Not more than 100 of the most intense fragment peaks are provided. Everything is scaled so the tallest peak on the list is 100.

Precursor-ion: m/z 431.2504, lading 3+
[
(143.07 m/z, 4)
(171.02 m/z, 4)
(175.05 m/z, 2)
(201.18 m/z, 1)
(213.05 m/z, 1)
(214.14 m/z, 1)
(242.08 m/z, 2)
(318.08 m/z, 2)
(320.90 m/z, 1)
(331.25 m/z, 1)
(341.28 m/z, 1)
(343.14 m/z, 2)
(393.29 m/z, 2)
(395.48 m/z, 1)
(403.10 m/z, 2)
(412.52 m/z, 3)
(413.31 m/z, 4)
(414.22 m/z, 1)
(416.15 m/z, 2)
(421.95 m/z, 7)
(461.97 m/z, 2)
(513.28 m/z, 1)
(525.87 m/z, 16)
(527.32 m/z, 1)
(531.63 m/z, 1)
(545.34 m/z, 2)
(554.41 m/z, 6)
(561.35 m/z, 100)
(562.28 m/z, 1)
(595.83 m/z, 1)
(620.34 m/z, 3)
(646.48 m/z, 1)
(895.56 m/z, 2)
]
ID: GLAGAYSANVLKK
Chance of being right: 90%
PTMs: none
Chemical formula: C58H98N16O17
Precursor mass error: -0.2 ppm
Explained intensity: 73%
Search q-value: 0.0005
Protein: ATP synthase gamma chain (atpG, A6QIU8)
Protein's organism: Staphylococcus aureus
Measured neutral mass: 1290.729 Da
Order not shown by the fragments: G4-S7, A8-N9, V10-K13
Annotated peaks:
ion	m/z
a2+	143.07
b2+	171.02
b3+	242.08
b9++	403.10
y12+++	412.52
y10++	525.87
y11++	561.35
b7+	620.34

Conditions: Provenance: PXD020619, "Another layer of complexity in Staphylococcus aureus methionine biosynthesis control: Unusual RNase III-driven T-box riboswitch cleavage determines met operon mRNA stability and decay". Taxon: Staphylococcus aureus subsp. aureus str. Newman. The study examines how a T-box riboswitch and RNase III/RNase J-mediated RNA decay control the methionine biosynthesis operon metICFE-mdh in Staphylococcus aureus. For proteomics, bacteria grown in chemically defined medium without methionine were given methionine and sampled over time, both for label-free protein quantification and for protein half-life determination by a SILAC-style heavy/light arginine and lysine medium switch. Recorded for this sample: strain: Newman; material: cells; medium: chemically defined medium without methionine; treatment: methionine addition after methionine deprivation; dose: 10 mM methionine. The proteins were cleaved with trypsin. Fragments were measured at unit resolution, so match them within 0.5 m/z.